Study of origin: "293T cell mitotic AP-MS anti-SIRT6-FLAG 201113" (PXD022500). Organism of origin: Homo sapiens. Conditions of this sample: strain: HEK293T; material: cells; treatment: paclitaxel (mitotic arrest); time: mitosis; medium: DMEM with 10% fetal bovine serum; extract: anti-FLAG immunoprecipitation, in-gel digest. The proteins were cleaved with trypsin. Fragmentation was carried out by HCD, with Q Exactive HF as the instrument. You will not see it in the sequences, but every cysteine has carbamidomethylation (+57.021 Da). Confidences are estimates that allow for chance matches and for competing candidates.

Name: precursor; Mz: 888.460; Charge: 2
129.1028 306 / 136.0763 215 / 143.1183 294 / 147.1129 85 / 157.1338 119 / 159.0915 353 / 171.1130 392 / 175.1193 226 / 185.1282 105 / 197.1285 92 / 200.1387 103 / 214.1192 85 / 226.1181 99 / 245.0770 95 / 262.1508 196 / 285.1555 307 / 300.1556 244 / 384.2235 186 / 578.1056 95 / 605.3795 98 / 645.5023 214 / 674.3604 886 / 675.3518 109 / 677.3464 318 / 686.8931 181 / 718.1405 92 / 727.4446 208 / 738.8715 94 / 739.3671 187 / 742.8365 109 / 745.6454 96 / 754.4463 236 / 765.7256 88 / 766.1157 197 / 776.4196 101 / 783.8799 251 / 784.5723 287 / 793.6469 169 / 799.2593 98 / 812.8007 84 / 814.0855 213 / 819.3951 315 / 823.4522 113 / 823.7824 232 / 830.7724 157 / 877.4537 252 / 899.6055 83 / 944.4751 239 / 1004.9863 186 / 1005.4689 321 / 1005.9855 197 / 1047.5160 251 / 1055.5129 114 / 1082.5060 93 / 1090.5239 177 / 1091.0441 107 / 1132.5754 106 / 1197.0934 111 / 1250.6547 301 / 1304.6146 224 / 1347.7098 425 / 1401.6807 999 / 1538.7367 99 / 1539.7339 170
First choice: ALDEPPYLTVGTDVSAK (prob. 99%)
Modified residues: none
Formula: C79H126N18O28
Backbone bonds with an ion: 8 of 16
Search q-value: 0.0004
Source protein: AT-rich interactive domain-containing protein 4B (ARID4B, Q4LE39)
Location: 3-19
Taxon: Homo sapiens
Assigned peaks:
ion	m/z
y1+	147.11
y7+	677.35
y8+	776.42
y9+	877.45
y12+	1250.65
y13+	1347.71
y13++	674.36
y14++	738.87
b2+	185.13
b3+	300.16
y1-H2O+	129.10
y2-H2O+	200.14
a2+	157.13
Y immonium	136.08